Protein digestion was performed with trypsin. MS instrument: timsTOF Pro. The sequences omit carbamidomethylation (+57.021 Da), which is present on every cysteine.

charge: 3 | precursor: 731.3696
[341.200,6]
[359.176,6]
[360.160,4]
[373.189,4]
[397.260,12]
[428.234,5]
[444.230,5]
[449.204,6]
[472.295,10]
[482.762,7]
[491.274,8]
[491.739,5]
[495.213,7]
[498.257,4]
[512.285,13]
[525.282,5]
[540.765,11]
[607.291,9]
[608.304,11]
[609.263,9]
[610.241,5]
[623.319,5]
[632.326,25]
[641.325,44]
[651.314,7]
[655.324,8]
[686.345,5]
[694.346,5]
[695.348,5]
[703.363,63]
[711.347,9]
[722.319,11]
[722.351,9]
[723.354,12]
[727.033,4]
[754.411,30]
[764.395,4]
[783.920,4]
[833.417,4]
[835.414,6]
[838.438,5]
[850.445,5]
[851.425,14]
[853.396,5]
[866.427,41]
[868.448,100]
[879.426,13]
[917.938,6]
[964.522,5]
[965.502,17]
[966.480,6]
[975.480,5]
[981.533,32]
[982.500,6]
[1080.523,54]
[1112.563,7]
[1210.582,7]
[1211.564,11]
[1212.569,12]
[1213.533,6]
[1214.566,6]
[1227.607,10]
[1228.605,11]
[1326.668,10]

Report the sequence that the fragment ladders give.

Precursor m/z = 731.3696, charge = 3+, neutral mass = 2191.087 Da.

The y ladder begins at 19.018 (water plus a proton) and is read from the C-terminus:
y? 397.260: +378.242 = a gap of unknown composition
y? 512.285: +115.025 = D
y? 641.325: +129.040 = E
y? 754.411: +113.086 = L/I
y? 868.448: +114.037 = N
y? 981.533: +113.085 = L/I
y? 1227.607: +246.074 = maybe D + M; order not shown
y? 1326.668: +99.061 = V
Gap from the last y ion to MH+: 865.43 = a gap of unknown composition

From a start of one proton (1.007), the b ions read from the N-terminal end:
b? 472.295: +471.288 = a gap of unknown composition
b? 632.326: +160.031 = C(+57.02)
b? 703.363: +71.037 = A
b? 866.427: +163.064 = Y
b? 965.502: +99.075 = V
b? 1080.523: +115.021 = D
b? 1211.564: +131.041 = M

Together the steps give [471.288 Da]CAYVDMLNLED[378.242 Da], with each open stretch written as its mass. Mass does not tell L from I, so L stands for either.

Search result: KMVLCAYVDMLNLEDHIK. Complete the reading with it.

471.288 Da is KMVL, whose residues add up to 471.288.
378.242 Da is HIK, whose residues add up to 378.238.
Its calculated mass is 2191.084 Da, and the precursor gives 2191.087.

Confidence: 99%
Labelled peaks: y3 = 397.260; y4 = 512.285; y5 = 641.325; y6 = 754.411; y7 = 868.448; y8 = 981.533; y8(2+) = 491.274; y10 = 1227.607; y11 = 1326.668; b4 = 472.295; b5 = 632.326; b6 = 703.363; b7 = 866.427; b8 = 965.502; b9 = 1080.523; b9(2+) = 540.765; b10 = 1211.564; y5-H2O = 623.319; y7-H2O = 850.445; y7-NH3 = 851.425; y8-NH3(2+) = 482.762; y10-NH3 = 1210.582; y11-NH3(2+) = 655.324; b3-H2O = 341.200; b6-NH3 = 686.345; internal MLN = 359.176; internal DML = 360.160; internal VLC = 373.189; internal VLCA = 444.230; internal AYVD = 449.204; b10 isotope = 1212.569; y10 isotope = 1228.605